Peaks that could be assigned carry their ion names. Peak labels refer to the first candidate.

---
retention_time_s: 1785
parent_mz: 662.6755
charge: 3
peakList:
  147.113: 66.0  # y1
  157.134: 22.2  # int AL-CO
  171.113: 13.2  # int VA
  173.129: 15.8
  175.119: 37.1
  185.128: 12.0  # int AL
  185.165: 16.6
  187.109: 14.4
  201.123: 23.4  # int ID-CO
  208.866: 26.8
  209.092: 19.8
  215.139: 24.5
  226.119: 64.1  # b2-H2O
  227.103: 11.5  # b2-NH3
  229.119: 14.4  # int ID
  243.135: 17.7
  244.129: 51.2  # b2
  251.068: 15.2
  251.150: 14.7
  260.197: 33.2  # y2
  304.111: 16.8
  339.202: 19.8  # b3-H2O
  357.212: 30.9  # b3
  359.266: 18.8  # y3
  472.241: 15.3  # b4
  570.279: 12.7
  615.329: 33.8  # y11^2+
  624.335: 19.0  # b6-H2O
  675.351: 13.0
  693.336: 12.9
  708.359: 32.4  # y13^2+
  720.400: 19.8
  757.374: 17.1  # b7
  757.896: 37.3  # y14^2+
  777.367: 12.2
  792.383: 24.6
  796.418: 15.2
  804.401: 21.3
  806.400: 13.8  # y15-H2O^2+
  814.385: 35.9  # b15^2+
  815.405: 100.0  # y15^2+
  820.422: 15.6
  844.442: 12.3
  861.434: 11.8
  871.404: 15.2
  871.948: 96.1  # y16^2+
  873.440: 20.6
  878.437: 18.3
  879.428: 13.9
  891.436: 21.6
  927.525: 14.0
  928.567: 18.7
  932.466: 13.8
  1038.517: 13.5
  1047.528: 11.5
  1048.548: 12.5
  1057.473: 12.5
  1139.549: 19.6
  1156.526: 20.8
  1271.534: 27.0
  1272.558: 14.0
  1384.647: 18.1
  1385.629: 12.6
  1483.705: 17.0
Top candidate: DKIDVADDRADNALDVLK
Confidence: 90%
Next best: none found
Elemental formula: C83H140N24O32; Monoisotopic mass: 1985.0065 Da; Explained intensity: 53%

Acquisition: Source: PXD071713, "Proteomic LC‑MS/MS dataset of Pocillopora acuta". This sample is of Pocillopora acuta origin. Conditions of this sample: material: whole larvae (pool of 10); time: stage 4 settler. Protease for the digest: trypsin. Fragmentation was carried out by HCD, with Q Exactive HF as the instrument.